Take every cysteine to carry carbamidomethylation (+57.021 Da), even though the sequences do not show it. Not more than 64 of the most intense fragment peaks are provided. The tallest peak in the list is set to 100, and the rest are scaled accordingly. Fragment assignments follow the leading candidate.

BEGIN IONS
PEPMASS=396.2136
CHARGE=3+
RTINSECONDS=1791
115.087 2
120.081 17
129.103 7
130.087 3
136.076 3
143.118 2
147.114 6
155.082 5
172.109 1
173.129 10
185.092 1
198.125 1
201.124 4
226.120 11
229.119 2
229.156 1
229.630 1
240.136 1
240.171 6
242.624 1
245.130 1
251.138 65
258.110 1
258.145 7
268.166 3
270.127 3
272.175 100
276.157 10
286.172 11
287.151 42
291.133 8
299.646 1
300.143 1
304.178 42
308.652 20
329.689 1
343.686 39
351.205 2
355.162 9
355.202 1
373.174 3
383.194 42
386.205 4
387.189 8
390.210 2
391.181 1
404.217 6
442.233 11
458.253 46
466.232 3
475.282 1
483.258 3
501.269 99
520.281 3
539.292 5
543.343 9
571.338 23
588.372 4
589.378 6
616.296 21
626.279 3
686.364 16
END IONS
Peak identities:
147.11 → y(1)+ +K
276.16 → y(2)+ +E
404.22 → y(3)+ +Q
501.27 → y(4)+ +P
251.14 → y(4)++
616.30 → y(5)+ +D
308.65 → y(5)++
442.23 → y(8)++ +PGI
520.28 → y(9)++ +R
304.18 → b(2)+ +FR
458.25 → b(4)+ +PG
229.63 → b(4)++
571.34 → b(5)+ +I
286.17 → b(5)++
686.36 → b(6)+ +D
343.69 → b(6)++
129.10 → y(1)-H2O+
130.09 → y(1)-NH3+
258.15 → y(2)-H2O+
386.21 → y(3)-H2O+
387.19 → y(3)-NH3+
483.26 → y(4)-H2O+
242.62 → y(4)-NH3++
299.65 → y(5)-H2O++
287.15 → b(2)-NH3+
543.34 → a(5)+
390.21 → prec-H2O+++
155.08 → int. PG
198.13 → int. PQ-CO
201.12 → int. ID-CO
226.12 → int. PQ
229.12 → int. ID
258.11 → int. QE
268.17 → int. PGI
355.16 → int. PQE
383.19 → int. PGID
120.08 → F immonium
Peptide: FRPGIDPQEK
How sure: 99%
Mods: none
Elemental formula: C53H83N15O16
Theoretical neutral mass: 1185.6142 Da
Bonds covered: 8 of 9
Protein: Zinc finger protein 264 (ZNF264, O43296)
Protein positions: 140-149
Taxon: Homo sapiens
Observed mass: 1185.619 Da
Residues the ladder does not order: P3-G4

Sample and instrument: Source species: Homo sapiens. The experiment used HCD for fragmentation.